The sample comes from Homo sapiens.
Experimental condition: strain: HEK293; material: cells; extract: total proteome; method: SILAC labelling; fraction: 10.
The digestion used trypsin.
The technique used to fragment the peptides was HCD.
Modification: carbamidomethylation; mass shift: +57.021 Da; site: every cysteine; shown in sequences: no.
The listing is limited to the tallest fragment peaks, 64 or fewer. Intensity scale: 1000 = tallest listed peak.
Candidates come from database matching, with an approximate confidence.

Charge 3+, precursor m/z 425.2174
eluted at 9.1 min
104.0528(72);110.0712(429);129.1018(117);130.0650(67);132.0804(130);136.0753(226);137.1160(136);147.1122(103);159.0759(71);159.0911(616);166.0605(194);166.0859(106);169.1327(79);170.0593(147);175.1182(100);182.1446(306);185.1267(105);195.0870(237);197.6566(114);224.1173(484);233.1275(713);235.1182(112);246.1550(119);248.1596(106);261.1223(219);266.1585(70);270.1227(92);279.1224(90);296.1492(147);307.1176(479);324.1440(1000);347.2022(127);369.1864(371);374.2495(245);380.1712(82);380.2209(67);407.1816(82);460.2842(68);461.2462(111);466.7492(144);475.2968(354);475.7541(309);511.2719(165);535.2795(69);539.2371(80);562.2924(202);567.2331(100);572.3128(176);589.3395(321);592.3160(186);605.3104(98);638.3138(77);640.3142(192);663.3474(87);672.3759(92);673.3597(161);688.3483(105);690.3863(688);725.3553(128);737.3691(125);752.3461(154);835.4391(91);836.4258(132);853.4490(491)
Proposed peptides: {"WHPYTNTARK": "99%"}
Calculated monoisotopic mass: 1272.6364 Da; Precursor mass error: -4.7 ppm; Protein: U3 small nucleolar ribonucleoprotein protein IMP4 (IMP4, Q96G21); Protein's organism: Homo sapiens; Precursor neutral mass: 1272.630 Da; Stretches of unproven order: W1-H2, A8-R9
Peak identities:
mz,ion
110.0712,immonium H
129.1018,y1-H2O
136.0753,immonium Y
147.1122,y1
159.0911,immonium W
233.1275,int. PY-CO
235.1182,int. HP
261.1223,int. PY
296.1492,a2
324.1440,b2
374.2495,y3
466.7492,y8-H2O^2+
475.2968,y4
475.7541,y8^2+
535.2795,y9-H2O^2+
572.3128,y5-NH3
589.3395,y5
672.3759,y6-H2O
673.3597,y6-NH3
690.3863,y6
835.4391,y7-H2O
836.4258,y7-NH3
853.4490,y7